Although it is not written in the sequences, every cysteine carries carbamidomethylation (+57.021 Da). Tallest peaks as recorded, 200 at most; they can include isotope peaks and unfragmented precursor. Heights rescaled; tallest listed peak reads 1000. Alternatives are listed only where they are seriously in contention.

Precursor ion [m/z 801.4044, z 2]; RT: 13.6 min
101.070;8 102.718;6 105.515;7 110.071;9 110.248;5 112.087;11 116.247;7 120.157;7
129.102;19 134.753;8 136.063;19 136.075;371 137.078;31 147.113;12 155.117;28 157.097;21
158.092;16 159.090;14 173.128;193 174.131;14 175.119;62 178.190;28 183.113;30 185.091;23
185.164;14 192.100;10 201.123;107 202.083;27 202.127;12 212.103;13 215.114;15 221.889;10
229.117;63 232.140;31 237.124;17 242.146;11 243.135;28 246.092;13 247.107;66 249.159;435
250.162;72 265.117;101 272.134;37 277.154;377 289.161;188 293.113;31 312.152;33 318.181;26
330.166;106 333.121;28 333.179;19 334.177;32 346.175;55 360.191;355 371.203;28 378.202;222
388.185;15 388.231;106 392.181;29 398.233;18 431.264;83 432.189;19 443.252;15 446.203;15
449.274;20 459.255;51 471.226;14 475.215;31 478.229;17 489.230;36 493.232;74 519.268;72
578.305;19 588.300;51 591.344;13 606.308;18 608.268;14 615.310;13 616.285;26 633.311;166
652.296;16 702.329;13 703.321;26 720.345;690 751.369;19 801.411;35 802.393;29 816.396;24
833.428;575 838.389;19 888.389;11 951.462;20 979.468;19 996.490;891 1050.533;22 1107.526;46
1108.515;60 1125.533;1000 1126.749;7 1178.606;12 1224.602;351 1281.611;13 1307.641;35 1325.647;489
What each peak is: 1125.53: y10, 996.49: y9, 720.35: y7, 833.43: y8, 1325.65: y12, 249.16: a2, 277.15: b2, 136.08: immonium Y, 360.19: b3-H2O, 1224.60: y11, 378.20: b3, 173.13: internal TV-CO, 289.16: y3, 633.31: y6, 201.12: internal TV, 388.23: y4, 330.17: internal TVE, 265.12: internal YT, 250.16: a2 isotope, 519.27: y5, 247.11: internal YT-H2O, 229.12: internal VE, 175.12: y1, 1108.52: y10-NH3, 459.26: b4-H2O, 588.30: b5-H2O, 1107.53: y10-H2O, 272.13: y3-NH3, 1307.64: y12-H2O, 312.15: internal TVE-H2O, 293.11: internal EY, 137.08: immonium Y isotope, 232.14: y2, 183.11: internal TV-H2O, 392.18: internal VEY, 333.12: internal SNM, 371.20: y4-NH3, 202.08: internal SN, 616.29: y6-NH3, 703.32: y7-NH3, 816.40: y8-NH3, 157.10: internal VG, 129.10: internal VG-CO, 751.37: b6-H2O, 979.47: y9-NH3, 432.19: internal SNMV, 606.31: b5, 237.12: internal YT-CO, 478.23: internal YLSN, 158.09: y1-NH3, 215.11: y2-NH3, 446.20: internal LSNM, 174.13: internal TV-CO isotope, 246.09: internal NM, 702.33: y7-H2O, 202.13: internal TV isotope, 112.09: immonium R-NH3
Assignment: LYTVEYLSNMVGGR 99%
Theoretical neutral mass: 1600.7919 Da; Intensity explained: 89%; Backbone bonds with an ion: 12 of 13; Observed mass: 1600.794 Da; Residues whose order the peaks leave open: L1-Y2

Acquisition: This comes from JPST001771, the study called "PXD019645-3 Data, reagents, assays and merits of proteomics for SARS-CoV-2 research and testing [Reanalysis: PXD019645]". Sample details: material: cells. Peptides were produced with trypsin as the protease. The measurements were made on Orbitrap Fusion Lumos.